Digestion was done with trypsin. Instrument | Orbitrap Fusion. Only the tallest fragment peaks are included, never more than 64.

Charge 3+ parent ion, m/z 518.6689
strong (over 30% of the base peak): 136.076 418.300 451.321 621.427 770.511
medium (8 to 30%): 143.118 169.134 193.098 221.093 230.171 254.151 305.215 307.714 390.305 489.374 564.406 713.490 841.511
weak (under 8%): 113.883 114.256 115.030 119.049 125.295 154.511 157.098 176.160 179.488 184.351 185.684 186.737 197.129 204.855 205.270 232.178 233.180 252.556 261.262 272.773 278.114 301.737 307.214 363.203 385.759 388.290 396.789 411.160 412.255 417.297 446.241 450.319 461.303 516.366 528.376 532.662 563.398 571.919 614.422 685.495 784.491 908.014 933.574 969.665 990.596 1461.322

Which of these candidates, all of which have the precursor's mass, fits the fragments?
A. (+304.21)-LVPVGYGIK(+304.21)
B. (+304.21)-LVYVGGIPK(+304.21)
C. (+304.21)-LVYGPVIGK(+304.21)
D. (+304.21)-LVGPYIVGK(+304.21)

Answer A: (+304.21)-LVPVGYGIK(+304.21). Matched b and y fragment ions: 11 for A, 2 for B, 4 for C and 2 for D.

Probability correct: 0.99
Matched peaks:
- 451.321: y1
- 564.406: y2
- 621.427: y3
- 784.491: y4
- 841.511: y5
- 418.300: b1
- 614.422: b3
- 713.490: b4
- 770.511: b5
- 933.574: b6
- 990.596: b7
- 390.305: a1
- 489.374: a2
- 685.495: a4
- 157.098: internal-VG
- 169.134: internal-VP-CO
- 193.098: internal-GY-CO
- 197.129: internal-VP
- 221.093: internal-GY
- 254.151: internal-PVG
- 278.114: internal-GYG
- 136.076: imm Y
- 305.215: tag ion